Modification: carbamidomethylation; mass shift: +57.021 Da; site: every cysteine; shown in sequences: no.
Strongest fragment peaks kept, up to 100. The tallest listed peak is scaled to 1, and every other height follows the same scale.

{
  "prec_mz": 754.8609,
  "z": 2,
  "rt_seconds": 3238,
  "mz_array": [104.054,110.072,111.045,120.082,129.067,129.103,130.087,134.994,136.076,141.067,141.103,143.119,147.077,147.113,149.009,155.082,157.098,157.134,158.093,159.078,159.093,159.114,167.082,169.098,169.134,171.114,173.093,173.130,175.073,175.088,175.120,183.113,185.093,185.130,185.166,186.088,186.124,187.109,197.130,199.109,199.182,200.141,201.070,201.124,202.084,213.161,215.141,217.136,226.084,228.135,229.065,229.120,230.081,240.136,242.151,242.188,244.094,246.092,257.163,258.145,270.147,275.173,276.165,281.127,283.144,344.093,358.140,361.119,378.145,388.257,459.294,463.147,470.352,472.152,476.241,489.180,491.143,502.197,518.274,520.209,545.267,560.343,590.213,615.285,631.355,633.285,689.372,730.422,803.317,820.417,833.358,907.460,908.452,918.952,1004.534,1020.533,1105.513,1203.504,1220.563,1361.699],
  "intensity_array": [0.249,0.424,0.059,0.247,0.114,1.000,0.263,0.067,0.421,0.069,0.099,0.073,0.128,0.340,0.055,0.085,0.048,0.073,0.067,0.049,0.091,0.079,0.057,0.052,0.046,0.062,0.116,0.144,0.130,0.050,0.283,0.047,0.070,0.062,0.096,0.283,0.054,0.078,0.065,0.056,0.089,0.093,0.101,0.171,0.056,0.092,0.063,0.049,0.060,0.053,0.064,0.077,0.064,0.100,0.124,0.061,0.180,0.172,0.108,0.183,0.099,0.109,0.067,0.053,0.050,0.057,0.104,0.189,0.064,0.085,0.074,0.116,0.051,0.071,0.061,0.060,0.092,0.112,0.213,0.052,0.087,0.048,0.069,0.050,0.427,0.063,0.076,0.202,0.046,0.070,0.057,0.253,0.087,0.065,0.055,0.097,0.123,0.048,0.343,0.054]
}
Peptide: MNDQISMETAIQK (prob. 0.99)
PTMs: none
Formula: C61H105N17O23S2
Cleavages seen: 10 of 12
Neutral mass: 1507.707 Da
Stretches of unproven order: M1-N2, M7-E8
Explained peaks:
| m/z | ion |
|---|---|
| 129.103 | y1-H2O |
| 147.113 | y1 |
| 130.087 | y1-NH3 |
| 907.460 | y8 |
| 104.054 | imm(M) |
| 361.119 | b3 |
| 258.145 | y2-NH3 |
| 246.092 | b2 |
| 275.173 | y2 |
| 257.163 | y2-H2O |
| 1020.533 | y9 |
| 388.257 | y3 |
| 459.294 | y4 |
| 472.152 | b4-NH3 |
| 820.417 | y7 |
| 229.065 | b2-NH3 |
| 489.180 | b4 |
| 344.093 | b3-NH3 |
| 560.343 | y5 |
| 803.317 | b7-NH3 |

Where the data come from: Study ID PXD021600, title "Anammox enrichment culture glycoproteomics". Species in the dataset: Candidatus Kuenenia stuttgartensis and Candidatus Brocadia sapporoensis. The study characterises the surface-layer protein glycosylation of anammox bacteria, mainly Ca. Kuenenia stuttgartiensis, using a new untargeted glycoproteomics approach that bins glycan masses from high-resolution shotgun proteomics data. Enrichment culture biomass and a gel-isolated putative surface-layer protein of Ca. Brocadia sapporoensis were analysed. Sample conditions: material: enrichment culture biomass. Proteolysis was carried out with trypsin. These are HCD spectra acquired on Q Exactive.